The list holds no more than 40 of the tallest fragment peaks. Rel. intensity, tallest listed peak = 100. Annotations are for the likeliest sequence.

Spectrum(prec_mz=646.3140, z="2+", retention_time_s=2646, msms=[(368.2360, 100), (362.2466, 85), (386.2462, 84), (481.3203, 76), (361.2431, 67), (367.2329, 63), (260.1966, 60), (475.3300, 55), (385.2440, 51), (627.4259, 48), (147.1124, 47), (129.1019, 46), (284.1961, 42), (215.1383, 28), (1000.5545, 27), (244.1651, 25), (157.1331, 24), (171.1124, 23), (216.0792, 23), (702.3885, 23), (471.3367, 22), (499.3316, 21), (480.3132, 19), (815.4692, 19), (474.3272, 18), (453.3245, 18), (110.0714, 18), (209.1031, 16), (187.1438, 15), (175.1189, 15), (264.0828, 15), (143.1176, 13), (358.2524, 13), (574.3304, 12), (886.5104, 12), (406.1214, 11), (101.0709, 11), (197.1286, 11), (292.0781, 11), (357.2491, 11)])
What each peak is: y1 +R = 175.1189, y5 = 574.3304, y6 +Q = 702.3885, y7 +L = 815.4692, y8 +A = 886.5104, y9 +N = 1000.5545, b2 +C(cam)M = 292.0781, b3 +N = 406.1214, a2 = 264.0828, Q immonium = 101.0709
Peptide: C(cam)MNALQQVTAR
Posterior probability: 90%
Mods: carbamidomethylation on C1
Monoisotopic mass: 1290.6173 Da
Mass error: -3.0 ppm
Share of listed intensity explained: 12%
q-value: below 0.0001
Protein: glutamine--fructose-6-phosphate transaminase (isomerizing) (100122547, A0A7M7IND0)

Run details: The analysed material came from Nasonia vitripennis. Protein cleavage by trypsin. Which instrument? Q Exactive HF.